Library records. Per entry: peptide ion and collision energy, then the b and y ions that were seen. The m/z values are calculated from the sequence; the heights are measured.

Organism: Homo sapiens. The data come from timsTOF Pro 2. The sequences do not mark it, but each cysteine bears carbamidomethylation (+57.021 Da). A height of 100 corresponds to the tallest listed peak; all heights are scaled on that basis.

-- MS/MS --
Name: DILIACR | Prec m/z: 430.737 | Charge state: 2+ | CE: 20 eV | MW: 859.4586
│ ProductMz │ Abundance │ annotation │
│ 229.12 │ 18 │ b2 │
│ 335.15 │ 12 │ y2 │
│ 342.20 │ 25 │ b3 │
│ 406.19 │ 45 │ y3 │
│ 455.29 │ 18 │ b4 │
│ 519.27 │ 65 │ y4 │
│ 526.32 │ 21 │ b5 │
│ 632.35 │ 100 │ y5 │
│ 686.35 │ 22 │ b6 │

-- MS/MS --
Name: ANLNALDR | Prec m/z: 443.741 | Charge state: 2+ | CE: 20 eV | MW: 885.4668
│ ProductMz │ Abundance │ annotation │
│ 403.23 │ 25 │ y3 │
│ 413.21 │ 40 │ b4 │
│ 474.27 │ 43 │ y4 │
│ 484.25 │ 20 │ b5 │
│ 588.31 │ 100 │ y5 │
│ 701.39 │ 97 │ y6 │
│ 712.36 │ 21 │ b7 │

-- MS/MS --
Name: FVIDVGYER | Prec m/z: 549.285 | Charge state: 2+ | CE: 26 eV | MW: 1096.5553
│ ProductMz │ Abundance │ annotation │
│ 304.16 │ 19 │ y2 │
│ 467.22 │ 16 │ y3 │
│ 475.26 │ 14 │ b4 │
│ 524.25 │ 20 │ y4 │
│ 574.32 │ 6 │ b5 │
│ 623.31 │ 100 │ y5 │
│ 950.49 │ 16 │ y8 │

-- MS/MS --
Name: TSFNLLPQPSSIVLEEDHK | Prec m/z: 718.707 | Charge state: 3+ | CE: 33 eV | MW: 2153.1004
│ ProductMz │ Abundance │ annotation │
│ 284.17 │ 36 │ y2 │
│ 336.16 │ 21 │ b3 │
│ 450.20 │ 36 │ b4 │
│ 535.28 │ 71 │ y9²⁺ │
│ 563.28 │ 35 │ b5 │
│ 627.32 │ 56 │ y11²⁺ │
│ 676.37 │ 37 │ b6 │
│ 691.35 │ 29 │ y12²⁺ │
│ 739.88 │ 100 │ y13²⁺ │
│ 770.37 │ 25 │ y6 │
│ 773.42 │ 26 │ b7 │
│ 796.42 │ 34 │ y14²⁺ │
│ 852.96 │ 26 │ y15²⁺ │
│ 869.44 │ 20 │ y7 │
│ 983.52 │ 30 │ y17²⁺ │
│ 1069.55 │ 48 │ y9 │
│ 1156.58 │ 9 │ y10 │
│ 1172.59 │ 17 │ b11 │
│ 1253.64 │ 20 │ y11 │
│ 1478.75 │ 16 │ y13 │

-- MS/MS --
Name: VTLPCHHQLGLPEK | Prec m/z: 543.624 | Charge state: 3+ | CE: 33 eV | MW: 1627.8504
│ ProductMz │ Abundance │ annotation │
│ 276.16 │ 64 │ y2 │
│ 373.21 │ 65 │ y3 │
│ 529.79 │ 42 │ y9²⁺ │
│ 571.29 │ 100 │ b5 │
│ 609.81 │ 42 │ y10²⁺ │
│ 628.83 │ 48 │ b11²⁺ │
│ 656.40 │ 40 │ y6 │
│ 658.33 │ 66 │ y11²⁺ │
│ 784.46 │ 36 │ y7 │
│ 921.52 │ 44 │ y8 │
│ 1058.57 │ 13 │ y9 │
│ 1315.66 │ 33 │ y11 │

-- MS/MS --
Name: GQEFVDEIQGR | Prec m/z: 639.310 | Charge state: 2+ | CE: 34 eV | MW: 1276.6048
│ ProductMz │ Abundance │ annotation │
│ 315.13 │ 52 │ b3 │
│ 360.20 │ 100 │ y3 │
│ 462.20 │ 58 │ b4 │
│ 473.28 │ 98 │ y4 │
│ 602.33 │ 60 │ y5 │
│ 717.35 │ 93 │ y6 │
│ 816.42 │ 64 │ y7 │
│ 963.49 │ 62 │ y8 │
│ 1092.53 │ 99 │ y9 │

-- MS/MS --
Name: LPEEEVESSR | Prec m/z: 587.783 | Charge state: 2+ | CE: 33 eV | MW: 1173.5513
│ ProductMz │ Abundance │ annotation │
│ 262.15 │ 49 │ y2 │
│ 349.18 │ 100 │ y3 │
│ 478.23 │ 47 │ y4 │
│ 577.29 │ 56 │ y5 │
│ 697.34 │ 50 │ b6 │
│ 706.34 │ 50 │ y6 │
│ 835.38 │ 82 │ y7 │
│ 964.42 │ 17 │ y8 │
│ 1061.47 │ 56 │ y9 │

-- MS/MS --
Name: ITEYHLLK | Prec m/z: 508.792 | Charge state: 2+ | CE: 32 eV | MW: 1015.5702
│ ProductMz │ Abundance │ annotation │
│ 344.18 │ 73 │ b3 │
│ 373.28 │ 96 │ y3 │
│ 510.34 │ 42 │ y4 │
│ 644.30 │ 100 │ b5 │
│ 673.40 │ 83 │ y5 │
│ 757.39 │ 64 │ b6 │
│ 802.45 │ 69 │ y6 │
│ 903.49 │ 83 │ y7 │

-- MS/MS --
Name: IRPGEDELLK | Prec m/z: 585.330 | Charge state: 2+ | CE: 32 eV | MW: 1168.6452
│ ProductMz │ Abundance │ annotation │
│ 373.28 │ 30 │ y3 │
│ 502.32 │ 27 │ y4 │
│ 668.34 │ 59 │ b6 │
│ 797.38 │ 100 │ b7 │
│ 900.47 │ 33 │ y8 │
│ 910.46 │ 84 │ b8 │
│ 1023.55 │ 60 │ b9 │

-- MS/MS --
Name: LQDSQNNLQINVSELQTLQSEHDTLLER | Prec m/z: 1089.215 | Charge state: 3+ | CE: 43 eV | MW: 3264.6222
│ ProductMz │ Abundance │ annotation │
│ 550.27 │ 100 │ y9²⁺ │
│ 572.27 │ 47 │ b5 │
│ 670.84 │ 69 │ y11²⁺ │
│ 785.40 │ 87 │ y13²⁺ │
│ 800.35 │ 52 │ b7 │
│ 883.46 │ 69 │ y7 │
│ 949.98 │ 71 │ y16²⁺ │
│ 1041.50 │ 39 │ b9 │
│ 1056.53 │ 46 │ y18²⁺ │
│ 1113.07 │ 44 │ y19²⁺ │
│ 1154.58 │ 37 │ b10 │
│ 1177.10 │ 48 │ y20²⁺ │
│ 1227.60 │ 29 │ y10 │
│ 1233.65 │ 60 │ y21²⁺ │
│ 1268.62 │ 48 │ b11 │

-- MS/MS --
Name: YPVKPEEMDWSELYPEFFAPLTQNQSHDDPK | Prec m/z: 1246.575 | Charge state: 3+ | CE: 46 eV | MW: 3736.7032
│ ProductMz │ Abundance │ annotation │
│ 244.17 │ 63 │ y2 │
│ 359.19 │ 100 │ y3 │
│ 474.22 │ 34 │ y4 │
│ 799.38 │ 59 │ y14²⁺ │
│ 802.87 │ 18 │ b13²⁺ │
│ 1068.47 │ 33 │ y9 │
│ 1169.52 │ 58 │ y10 │
│ 1180.04 │ 59 │ b19²⁺ │
│ 1362.60 │ 13 │ b11 │
│ 1379.66 │ 29 │ y12 │
│ 1491.65 │ 40 │ b12 │

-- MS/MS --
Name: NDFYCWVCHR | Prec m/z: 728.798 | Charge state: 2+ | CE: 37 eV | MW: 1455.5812
│ ProductMz │ Abundance │ annotation │
│ 377.15 │ 27 │ b3 │
│ 472.21 │ 61 │ y3 │
│ 571.28 │ 52 │ y4 │
│ 700.24 │ 28 │ b5 │
│ 757.36 │ 100 │ y5 │
│ 886.32 │ 17 │ b6 │
│ 917.39 │ 84 │ y6 │
│ 985.39 │ 33 │ b7 │
│ 1080.45 │ 60 │ y7 │
│ 1227.52 │ 12 │ y8 │

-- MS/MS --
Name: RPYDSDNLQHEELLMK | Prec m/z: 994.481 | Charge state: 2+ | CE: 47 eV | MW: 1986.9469
│ ProductMz │ Abundance │ annotation │
│ 391.24 │ 41 │ y3 │
│ 417.22 │ 99 │ b3 │
│ 762.41 │ 100 │ y6 │
│ 848.35 │ 82 │ b7 │
│ 899.47 │ 36 │ y7 │
│ 1089.50 │ 51 │ b9 │

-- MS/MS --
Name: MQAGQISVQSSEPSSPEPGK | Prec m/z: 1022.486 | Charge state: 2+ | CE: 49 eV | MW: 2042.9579
│ ProductMz │ Abundance │ annotation │
│ 204.13 │ 100 │ y2 │
│ 301.19 │ 22 │ y3 │
│ 331.14 │ 31 │ b3 │
│ 388.16 │ 24 │ b4 │
│ 527.28 │ 44 │ y5 │
│ 614.31 │ 10 │ y6 │
│ 629.31 │ 53 │ b6 │
│ 701.35 │ 21 │ y7 │
│ 798.40 │ 46 │ y8 │
│ 815.41 │ 24 │ b8 │
│ 927.44 │ 31 │ y9 │
│ 943.47 │ 6 │ b9 │
│ 1014.47 │ 20 │ y10 │
│ 1101.51 │ 15 │ y11 │
│ 1117.53 │ 36 │ b11 │
│ 1229.56 │ 25 │ y12 │
│ 1415.66 │ 23 │ y14 │